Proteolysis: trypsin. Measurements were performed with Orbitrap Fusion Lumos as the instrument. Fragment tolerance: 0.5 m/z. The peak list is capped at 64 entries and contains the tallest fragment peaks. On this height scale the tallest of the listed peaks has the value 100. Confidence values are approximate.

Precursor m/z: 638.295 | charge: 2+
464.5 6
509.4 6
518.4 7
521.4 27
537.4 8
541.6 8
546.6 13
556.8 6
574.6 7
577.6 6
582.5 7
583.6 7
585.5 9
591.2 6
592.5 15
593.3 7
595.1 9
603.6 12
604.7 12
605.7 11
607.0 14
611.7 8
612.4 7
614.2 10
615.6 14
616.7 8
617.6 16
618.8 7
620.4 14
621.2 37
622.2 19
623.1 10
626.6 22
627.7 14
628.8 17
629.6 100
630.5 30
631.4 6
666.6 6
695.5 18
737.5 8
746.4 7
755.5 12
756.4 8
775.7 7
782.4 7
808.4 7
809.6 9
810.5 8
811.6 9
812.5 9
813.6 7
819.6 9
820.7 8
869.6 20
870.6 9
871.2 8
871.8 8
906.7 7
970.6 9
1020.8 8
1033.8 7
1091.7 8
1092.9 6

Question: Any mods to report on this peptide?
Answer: Yes. What should be reported: oxidation on M10.

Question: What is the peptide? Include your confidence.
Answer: SFATGGYAAM[Oxidation]QR - 0.99

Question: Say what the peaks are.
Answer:
ion	m/z
b5	464.5
y4 or b6	521.4
y5	592.5
y5 M+1	593.3
y11 2+	595.1
p-H2O 2+	629.6
y6 or b8	755.5
y7	812.5
y8	869.6
y8 M+1	870.6
y9	970.6

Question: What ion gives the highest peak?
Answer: Ion: p-H2O 2+. m/z: 629.6. Corresponds to the whole peptide after loss of water.

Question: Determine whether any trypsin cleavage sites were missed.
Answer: No site was missed.